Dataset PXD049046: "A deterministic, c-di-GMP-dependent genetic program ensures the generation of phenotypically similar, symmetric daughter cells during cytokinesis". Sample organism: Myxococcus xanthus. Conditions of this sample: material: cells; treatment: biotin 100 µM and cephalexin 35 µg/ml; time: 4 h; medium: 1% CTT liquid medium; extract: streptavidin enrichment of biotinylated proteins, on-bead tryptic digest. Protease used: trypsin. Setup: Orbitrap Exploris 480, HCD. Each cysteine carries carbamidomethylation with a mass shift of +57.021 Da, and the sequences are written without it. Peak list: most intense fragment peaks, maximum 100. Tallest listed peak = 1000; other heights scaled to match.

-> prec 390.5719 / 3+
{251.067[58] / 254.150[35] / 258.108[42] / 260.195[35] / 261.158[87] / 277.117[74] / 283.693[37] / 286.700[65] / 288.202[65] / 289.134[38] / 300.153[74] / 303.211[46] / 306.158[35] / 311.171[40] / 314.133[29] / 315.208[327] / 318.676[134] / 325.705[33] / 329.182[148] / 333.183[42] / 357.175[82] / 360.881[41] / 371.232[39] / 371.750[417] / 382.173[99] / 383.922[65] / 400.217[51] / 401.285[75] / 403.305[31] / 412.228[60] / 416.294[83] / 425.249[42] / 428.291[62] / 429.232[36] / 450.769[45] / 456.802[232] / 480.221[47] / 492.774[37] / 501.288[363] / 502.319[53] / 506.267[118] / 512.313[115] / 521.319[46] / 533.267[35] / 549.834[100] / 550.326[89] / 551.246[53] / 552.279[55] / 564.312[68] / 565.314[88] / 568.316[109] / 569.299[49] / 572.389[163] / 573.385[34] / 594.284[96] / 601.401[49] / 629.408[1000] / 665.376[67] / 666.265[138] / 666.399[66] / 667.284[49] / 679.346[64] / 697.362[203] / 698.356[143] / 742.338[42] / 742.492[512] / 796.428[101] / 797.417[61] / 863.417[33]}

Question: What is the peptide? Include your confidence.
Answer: AGEGIIGGVLKR [99%]

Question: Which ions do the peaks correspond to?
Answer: 303.211 is y2, 416.294 is y3, 572.389 is y5, 286.700 is y5²⁺, 629.408 is y6, 315.208 is y6²⁺, 742.492 is y7, 371.750 is y7²⁺, 428.291 is y8²⁺, 456.802 is y9²⁺, 521.319 is y10²⁺, 549.834 is y11²⁺, 258.108 is b3, 512.313 is y10-H2O²⁺, 300.153 is EGI internal, 357.175 is GEGI internal

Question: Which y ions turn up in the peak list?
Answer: y2, y3, y5, y6, y7, y8, y9, y10 and y11.

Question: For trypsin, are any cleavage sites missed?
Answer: 1 in total, after K11.